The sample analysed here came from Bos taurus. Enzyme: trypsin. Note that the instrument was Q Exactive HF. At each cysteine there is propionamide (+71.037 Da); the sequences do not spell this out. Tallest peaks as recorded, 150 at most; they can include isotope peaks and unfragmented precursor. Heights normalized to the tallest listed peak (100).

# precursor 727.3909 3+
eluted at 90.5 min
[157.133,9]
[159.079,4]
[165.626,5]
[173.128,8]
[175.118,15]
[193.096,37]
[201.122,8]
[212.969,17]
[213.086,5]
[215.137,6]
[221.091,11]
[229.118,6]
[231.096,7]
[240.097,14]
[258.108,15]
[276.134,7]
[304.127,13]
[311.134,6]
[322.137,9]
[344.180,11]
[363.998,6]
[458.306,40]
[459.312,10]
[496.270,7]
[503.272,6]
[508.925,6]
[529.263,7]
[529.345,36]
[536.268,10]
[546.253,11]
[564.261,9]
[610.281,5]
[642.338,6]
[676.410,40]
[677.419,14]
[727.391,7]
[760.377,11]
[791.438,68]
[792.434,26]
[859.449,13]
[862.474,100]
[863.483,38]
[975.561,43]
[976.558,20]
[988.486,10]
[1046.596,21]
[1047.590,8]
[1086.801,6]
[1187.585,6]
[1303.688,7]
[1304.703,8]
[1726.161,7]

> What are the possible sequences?
* GYTELLTVEQALADFAGLLR [99%]

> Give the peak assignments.
y1 +R at 175.118 | y4 +GLL at 458.306 | y5 +A at 529.345 | y6 +F at 676.410 | y7 +D at 791.438 | y8 +A at 862.474 | y9 +L at 975.561 | y10 +A at 1046.596 | y12 +EQ at 1303.688 | b2 +GY at 221.091 | b3 +T at 322.137 | b5 +EL at 564.261 | b3-H2O at 304.127 | b5-H2O at 546.253 | b7-H2O at 760.377 | b8-H2O at 859.449 | b9-H2O at 988.486 | b11-H2O at 1187.585 | a2 at 193.096 | a5 at 536.268 | prec+++ at 727.391 | int TV-CO at 173.128 | int TV at 201.122 | int TE-H2O at 213.086 | int LT at 215.137 | int VE at 229.118 | int TE at 231.096 | int EQ-H2O at 240.097 | int EQ at 258.108 | int FAG at 276.134 | int TEL at 344.180 | y4 M+1 at 459.312 | y6 M+1 at 677.419 | y8 M+1 at 863.483 | y9 M+1 at 976.558